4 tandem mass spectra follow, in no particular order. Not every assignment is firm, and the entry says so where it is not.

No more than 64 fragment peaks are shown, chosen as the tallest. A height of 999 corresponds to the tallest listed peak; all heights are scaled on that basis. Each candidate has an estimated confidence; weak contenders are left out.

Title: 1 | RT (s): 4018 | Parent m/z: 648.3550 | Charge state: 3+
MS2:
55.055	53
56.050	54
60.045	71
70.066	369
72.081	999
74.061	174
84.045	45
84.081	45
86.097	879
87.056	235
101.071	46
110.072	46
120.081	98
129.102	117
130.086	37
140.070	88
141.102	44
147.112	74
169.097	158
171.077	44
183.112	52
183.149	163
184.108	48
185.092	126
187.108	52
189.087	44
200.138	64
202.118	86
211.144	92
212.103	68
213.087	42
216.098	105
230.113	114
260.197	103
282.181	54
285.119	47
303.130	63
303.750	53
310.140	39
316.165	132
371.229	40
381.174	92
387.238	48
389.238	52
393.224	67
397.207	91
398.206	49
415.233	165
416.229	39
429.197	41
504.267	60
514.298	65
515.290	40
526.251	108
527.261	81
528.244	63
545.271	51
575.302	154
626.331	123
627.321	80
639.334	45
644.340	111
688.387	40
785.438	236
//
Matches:
1. QTPAFVVSTNLPIADELK [99%]
From protein: HPr kinase/phosphorylase (hprK, A0A3F3H8E9); Residues the ladder does not order: Q1-T2, P3-A4, V7-L11
Peak assignments:
* 60.045 = Imm-S
* 70.066 = Imm-P
* 72.081 = Imm-V
* 74.061 = y1 2+
* 84.045 = Imm-E-H2O
* 84.081 = Imm-K-NH3
* 86.097 = Imm-L/I
* 87.056 = Imm-N
* 101.071 = a1
* 120.081 = Imm-F
* 129.102 = y1-H2O
* 130.086 = y1-NH3
* 141.102 = internal PA-CO
* 147.112 = y1
* 169.097 = internal PA
* 171.077 = internal ST-H2O
* 183.149 = internal LP-CO
* 187.108 = internal VS
* 189.087 = internal ST
* 202.118 = a2
* 211.144 = internal LP
* 212.103 = b2-H2O
* 213.087 = b2-NH3
* 216.098 = internal TN
* 230.113 = b2
* 260.197 = y2
* 282.181 = internal PIA
* 285.119 = internal STN-H2O
* 303.130 = internal STN
* 310.140 = b3-NH3
* 316.165 = internal PAF
* 371.229 = y3-H2O
* 381.174 = b4-NH3
* 389.238 = y3
* 393.224 = y7 2+
* 397.207 = internal PIAD
* 398.206 = b4
* 415.233 = internal PAFV
* 429.197 = internal IADE
* 504.267 = y4
* 514.298 = internal PAFVV
* 526.251 = internal PIADE
* 527.261 = b5-H2O
* 528.244 = b5-NH3
* 545.271 = b5
* 575.302 = y5
* 626.331 = b6-H2O
* 639.334 = internal PIADEL
* 644.340 = b6
* 688.387 = y6
* 785.438 = y7

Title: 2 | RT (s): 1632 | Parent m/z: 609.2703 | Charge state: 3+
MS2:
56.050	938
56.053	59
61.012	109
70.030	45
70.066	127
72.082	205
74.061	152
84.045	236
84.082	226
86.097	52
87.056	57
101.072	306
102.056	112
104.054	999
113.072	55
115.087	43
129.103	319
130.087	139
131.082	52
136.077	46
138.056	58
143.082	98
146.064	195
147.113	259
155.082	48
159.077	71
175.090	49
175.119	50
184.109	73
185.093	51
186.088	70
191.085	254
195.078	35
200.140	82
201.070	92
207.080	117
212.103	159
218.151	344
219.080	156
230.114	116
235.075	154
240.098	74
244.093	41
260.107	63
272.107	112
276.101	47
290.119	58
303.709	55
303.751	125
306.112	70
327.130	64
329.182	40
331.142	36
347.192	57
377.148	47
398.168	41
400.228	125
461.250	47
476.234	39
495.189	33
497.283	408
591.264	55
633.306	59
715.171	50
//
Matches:
1. MSAAM[+15.9949]QVNEKEDEEAK [80%]
2. M[+15.9949]SAAMQVNEKEDEEAK [10%]
Too few site-determining ions to place the modification firmly.
From protein: HPr kinase/phosphorylase (hprK, A0A3F3H8E9)
Peak assignments (best match):
* 72.082 = Imm-V
* 74.061 = y1 2+
* 84.045 = Imm-E-H2O
* 84.082 = Imm-K-NH3
* 87.056 = Imm-N
* 101.072 = Imm-Q
* 102.056 = Imm-E
* 104.054 = Imm-M
* 129.103 = y1-H2O
* 130.087 = y1-NH3
* 147.113 = y1
* 191.085 = a2
* 200.140 = y2-H2O
* 201.070 = b2-H2O
* 212.103 = internal SAA-H2O
* 218.151 = y2
* 219.080 = b2
* 230.114 = internal SAA
* 272.107 = b3-H2O
* 290.119 = b3
* 329.182 = y3-H2O
* 347.192 = y3
* 377.148 = internal SAAM[+15.9949]
* 476.234 = y4
* 591.264 = y5

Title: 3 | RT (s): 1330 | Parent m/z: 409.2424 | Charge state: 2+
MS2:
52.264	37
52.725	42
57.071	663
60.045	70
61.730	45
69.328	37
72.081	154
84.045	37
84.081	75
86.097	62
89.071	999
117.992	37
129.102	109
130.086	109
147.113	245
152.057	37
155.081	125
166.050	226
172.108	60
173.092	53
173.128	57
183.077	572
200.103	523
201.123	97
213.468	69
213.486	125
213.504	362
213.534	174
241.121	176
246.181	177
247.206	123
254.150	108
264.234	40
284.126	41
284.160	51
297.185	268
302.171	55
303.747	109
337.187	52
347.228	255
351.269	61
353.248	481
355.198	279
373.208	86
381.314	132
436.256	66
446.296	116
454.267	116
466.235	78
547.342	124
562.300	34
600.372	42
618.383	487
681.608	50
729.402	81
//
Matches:
1. AQATVTVK [99%]
From protein: HPr kinase/phosphorylase (hprK, A0A3F3H8E9); Residues the ladder does not order: A1-Q2
Peak assignments:
* 72.081 = Imm-V
* 84.045 = Imm-Q-NH3
* 84.081 = Imm-K-NH3
* 129.102 = y1-H2O
* 130.086 = y1-NH3
* 147.113 = y1
* 172.108 = a2
* 183.077 = b2-NH3
* 200.103 = b2
* 246.181 = y2
* 284.160 = internal TVT-H2O
* 302.171 = internal TVT
* 347.228 = y3
* 373.208 = internal ATVT
* 446.296 = y4
* 547.342 = y5
* 600.372 = y6-H2O
* 618.383 = y6
* 729.402 = y7-NH3

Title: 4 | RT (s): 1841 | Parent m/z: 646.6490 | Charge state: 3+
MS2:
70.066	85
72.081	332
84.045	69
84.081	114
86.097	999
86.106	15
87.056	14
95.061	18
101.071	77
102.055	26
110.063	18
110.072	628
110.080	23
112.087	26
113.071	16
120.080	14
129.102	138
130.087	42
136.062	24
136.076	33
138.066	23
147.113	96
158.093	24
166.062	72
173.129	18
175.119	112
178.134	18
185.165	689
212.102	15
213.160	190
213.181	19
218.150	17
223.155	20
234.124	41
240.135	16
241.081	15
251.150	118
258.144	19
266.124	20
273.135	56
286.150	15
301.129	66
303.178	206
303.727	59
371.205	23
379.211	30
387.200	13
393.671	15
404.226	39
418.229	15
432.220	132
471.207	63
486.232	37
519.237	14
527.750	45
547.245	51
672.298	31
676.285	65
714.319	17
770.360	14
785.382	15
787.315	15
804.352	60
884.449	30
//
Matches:
1. LVADDRVDIHQEDEQR [99%]
From protein: HPr kinase/phosphorylase (hprK, A0A3F3H8E9); Residues the ladder does not order: L1-V2, A3-D4, D5-D8
Peak assignments:
* 72.081 = Imm-V
* 84.045 = Imm-E-H2O
* 86.097 = Imm-L/I
* 101.071 = Imm-Q
* 102.055 = Imm-E
* 110.072 = Imm-H
* 112.087 = Imm-R-NH3
* 158.093 = y1-NH3
* 175.119 = y1
* 185.165 = a2
* 213.160 = b2
* 223.155 = internal IH-CO
* 251.150 = internal IH
* 266.124 = internal HQ
* 286.150 = y2-NH3
* 303.178 = y2
* 371.205 = internal DRV
* 379.211 = internal IHQ
* 393.671 = y6-H2O 2+
* 432.220 = y3
* 471.207 = y7 2+
* 486.232 = internal DDRV
* 519.237 = y8-NH3 2+
* 527.750 = y8 2+
* 547.245 = y4
* 676.285 = y5
* 770.360 = y12 2+
* 787.315 = y6-NH3
* 804.352 = y6
* 884.449 = b8

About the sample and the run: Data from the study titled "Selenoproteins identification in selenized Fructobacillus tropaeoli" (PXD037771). The sample derives from Fructobacillus tropaeoli. Digestion was done with trypsin. Acquisition details: instrument Q Exactive HF, fragmentation HCD.